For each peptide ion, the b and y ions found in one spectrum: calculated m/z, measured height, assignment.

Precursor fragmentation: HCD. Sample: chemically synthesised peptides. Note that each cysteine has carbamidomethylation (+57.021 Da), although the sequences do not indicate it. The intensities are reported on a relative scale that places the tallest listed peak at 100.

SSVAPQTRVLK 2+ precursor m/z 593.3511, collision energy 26
<peaks>
	147.11 ... 11 [y1]
	175.07 ... 5 [b2]
	260.20 ... 6 [y2]
	274.14 ... 32 [b3]
	345.18 ... 23 [b4]
	414.22 ... 3 [b8(2+)]
	421.27 ... 38 [y7(2+)]
	456.78 ... 30 [y8(2+)]
	463.76 ... 4 [b9(2+)]
	506.32 ... 17 [y9(2+)]
	520.30 ... 2 [b10(2+)]
	549.84 ... 4 [y10(2+)]
	616.41 ... 3 [y5]
	744.47 ... 3 [y6]
	827.44 ... 2 [b8]
	841.53 ... 100 [y7]
	912.56 ... 23 [y8]
	926.51 ... 10 [b9]
	1011.63 ... 4 [y9]
	1039.59 ... 16 [b10]
</peaks>

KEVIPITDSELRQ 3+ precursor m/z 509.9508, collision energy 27
<peaks>
	147.08 ... 10 [y1]
	258.14 ... 4 [b2]
	284.18 ... 29 [b5(2+)]
	303.18 ... 12 [y2]
	316.67 ... 4 [y5(2+)]
	340.72 ... 1 [b6(2+)]
	357.21 ... 4 [b3]
	374.19 ... 2 [y6(2+)]
	391.24 ... 10 [b7(2+)]
	416.26 ... 38 [y3]
	424.71 ... 14 [y7(2+)]
	448.76 ... 2 [b8(2+)]
	470.30 ... 100 [b4]
	492.27 ... 3 [b9(2+)]
	529.78 ... 11 [y9(2+)]
	545.30 ... 23 [y4]
	567.35 ... 56 [b5]
	632.34 ... 56 [y5]
	680.43 ... 63 [b6]
	691.39 ... 10 [b12(2+)]
	747.36 ... 63 [y6]
	781.48 ... 7 [b7]
	848.41 ... 74 [y7]
	896.51 ... 6 [b8]
	961.49 ... 3 [y8]
	983.54 ... 2 [b9]
</peaks>

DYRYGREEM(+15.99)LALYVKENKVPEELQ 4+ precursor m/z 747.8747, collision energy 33
<peaks>
	147.08 ... 100 [y1]
	260.16 ... 23 [y2]
	328.15 ... 3 [b5(2+)]
	435.20 ... 2 [b3]
	470.72 ... 1 [b7(2+)]
	535.24 ... 5 [b8(2+)]
	607.32 ... 2 [y10(2+)]
	608.76 ... 5 [b9(2+)]
	615.30 ... 16 [y5]
	665.30 ... 6 [b10(2+)]
	678.33 ... 3 [b16(3+)]
	700.82 ... 12 [b11(2+)]
	714.37 ... 3 [y6]
	716.35 ... 2 [b17(3+)]
	738.39 ... 3 [y12(2+)]
	757.36 ... 30 [b12(2+)]
	759.04 ... 9 [b18(3+)]
	792.07 ... 18 [b19(3+)]
	824.42 ... 3 [b20(3+)]
	838.89 ... 30 [b13(2+)]
	867.43 ... 4 [b21(3+)]
	888.42 ... 17 [b14(2+)]
	910.45 ... 12 [b22(3+)]
	948.14 ... 6 [b23(3+)]
	952.47 ... 4 [b15(2+)]
	956.50 ... 2 [y8]
	1016.99 ... 2 [b16(2+)]
	1138.06 ... 2 [b18(2+)]
	1187.60 ... 2 [b19(2+)]
</peaks>

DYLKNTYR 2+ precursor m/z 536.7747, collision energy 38
<peaks>
	175.12 ... 17 [y1]
	279.10 ... 32 [b2]
	338.18 ... 8 [y2]
	341.19 ... 11 [y5(2+)]
	397.73 ... 7 [y6(2+)]
	439.23 ... 18 [y3]
	553.27 ... 94 [y4]
	681.37 ... 100 [y5]
	794.45 ... 65 [y6]
</peaks>

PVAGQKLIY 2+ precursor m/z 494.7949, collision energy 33
<peaks>
	182.08 ... 72 [y1]
	197.13 ... 100 [b2]
	268.17 ... 24 [b3]
	291.17 ... 9 [b6(2+)]
	295.17 ... 25 [y2]
	325.19 ... 5 [b4]
	347.72 ... 45 [b7(2+)]
	404.26 ... 15 [b8(2+)]
	453.25 ... 17 [b5]
	536.34 ... 14 [y4]
	581.34 ... 48 [b6]
	694.42 ... 62 [b7]
	721.42 ... 12 [y6]
	792.46 ... 52 [y7]
	807.51 ... 12 [b8]
	891.53 ... 21 [y8]
</peaks>

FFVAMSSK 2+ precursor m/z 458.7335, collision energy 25
<peaks>
	234.14 ... 3 [y2]
	295.14 ... 39 [b2]
	311.67 ... 1 [y6(2+)]
	321.18 ... 7 [y3]
	385.20 ... 2 [y7(2+)]
	394.21 ... 4 [b3]
	452.22 ... 9 [y4]
	523.25 ... 37 [y5]
	622.32 ... 100 [y6]
	769.39 ... 18 [y7]
</peaks>

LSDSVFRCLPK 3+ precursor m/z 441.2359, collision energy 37
<peaks>
	147.11 ... 28 [y1]
	201.12 ... 9 [b2]
	244.17 ... 100 [y2]
	357.25 ... 3 [y3]
	410.73 ... 4 [y6(2+)]
	460.26 ... 2 [y7(2+)]
	503.78 ... 16 [y8(2+)]
	517.28 ... 4 [y4]
	561.29 ... 7 [y9(2+)]
	604.81 ... 15 [y10(2+)]
	673.38 ... 9 [y5]
	805.42 ... 1 [b7]
	820.45 ... 33 [y6]
	919.52 ... 11 [y7]
	965.45 ... 21 [b8]
	1006.55 ... 12 [y8]
	1121.58 ... 2 [y9]
</peaks>

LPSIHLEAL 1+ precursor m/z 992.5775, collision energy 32
<peaks>
	211.14 ... 6 [b2]
	298.18 ... 23 [b3]
	411.26 ... 9 [b4]
	548.32 ... 100 [b5]
	582.32 ... 61 [y5]
	661.40 ... 58 [b6]
	695.41 ... 7 [y6]
	782.44 ... 7 [y7]
	790.45 ... 64 [b7]
	861.48 ... 44 [b8]
	879.49 ... 25 [y8]
</peaks>

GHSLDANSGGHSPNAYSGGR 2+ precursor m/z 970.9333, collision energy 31
<peaks>
	175.12 ... 7 [y1]
	195.09 ... 63 [b2]
	282.12 ... 50 [b3]
	289.16 ... 13 [y3]
	376.19 ... 32 [y4]
	395.20 ... 8 [b4]
	510.23 ... 33 [b5]
	539.26 ... 20 [y5]
	581.27 ... 20 [b6]
	610.29 ... 12 [y6]
	623.78 ... 3 [y13(2+)]
	680.80 ... 3 [y14(2+)]
	695.31 ... 12 [b7]
	716.32 ... 8 [y15(2+)]
	724.34 ... 7 [y7]
	773.84 ... 5 [y16(2+)]
	782.34 ... 10 [b8]
	783.34 ... 2 [b16(2+)]
	821.39 ... 100 [y8]
	830.38 ... 12 [y17(2+)]
	839.36 ... 10 [b9]
	873.89 ... 37 [y18(2+)]
	896.39 ... 10 [b10]
	908.42 ... 67 [y9]
	942.42 ... 8 [y19(2+)]
	1033.44 ... 18 [b11]
	1045.48 ... 22 [y10]
	1102.50 ... 23 [y11]
	1120.48 ... 17 [b12]
	1159.52 ... 35 [y12]
	1246.56 ... 37 [y13]
	1360.60 ... 30 [y14]
	1402.61 ... 3 [b15]
	1431.64 ... 43 [y15]
	1546.66 ... 28 [y16]
	1565.67 ... 3 [b16]
	1659.75 ... 12 [y17]
	1746.78 ... 15 [y18]
</peaks>

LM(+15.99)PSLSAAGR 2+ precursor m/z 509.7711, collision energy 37
<peaks>
	175.12 ... 5 [y1]
	232.14 ... 2 [y2]
	261.13 ... 12 [b2]
	303.18 ... 2 [y3]
	374.21 ... 4 [y4]
	379.71 ... 5 [y8(2+)]
	461.25 ... 12 [y5]
	574.33 ... 10 [y6]
	661.36 ... 14 [y7]
	758.42 ... 100 [y8]
</peaks>

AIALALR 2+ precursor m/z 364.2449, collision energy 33
<peaks>
	175.12 ... 19 [y1]
	185.13 ... 31 [b2]
	256.17 ... 16 [b3]
	288.20 ... 3 [y2]
	359.24 ... 16 [y3]
	369.25 ... 2 [b4]
	472.32 ... 22 [y4]
	543.36 ... 100 [y5]
	656.45 ... 2 [y6]
</peaks>

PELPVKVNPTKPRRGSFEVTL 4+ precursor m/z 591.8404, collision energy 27
<peaks>
	132.10 ... 45 [y1]
	227.10 ... 60 [b2]
	233.15 ... 15 [y2]
	340.19 ... 30 [b3]
	382.24 ... 5 [b7(2+)]
	536.31 ... 10 [b5]
	610.35 ... 15 [y16(3+)]
	675.72 ... 100 [y18(3+)]
	678.38 ... 10 [b18(3+)]
	711.40 ... 15 [b19(3+)]
	713.42 ... 85 [y19(3+)]
	744.42 ... 40 [y13(2+)]
	745.09 ... 25 [b20(3+)]
	752.38 ... 10 [y7]
	756.43 ... 40 [y20(3+)]
	801.44 ... 30 [y14(2+)]
	850.98 ... 20 [y15(2+)]
	915.02 ... 15 [y16(2+)]
	964.56 ... 10 [y17(2+)]
	1013.08 ... 10 [y18(2+)]
</peaks>

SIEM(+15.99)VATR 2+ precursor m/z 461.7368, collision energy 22
<peaks>
	175.12 ... 8 [y1]
	201.12 ... 31 [b2]
	276.17 ... 8 [y2]
	347.20 ... 23 [y3]
	361.68 ... 31 [y6(2+)]
	446.27 ... 15 [y4]
	593.31 ... 23 [y5]
	722.35 ... 100 [y6]
</peaks>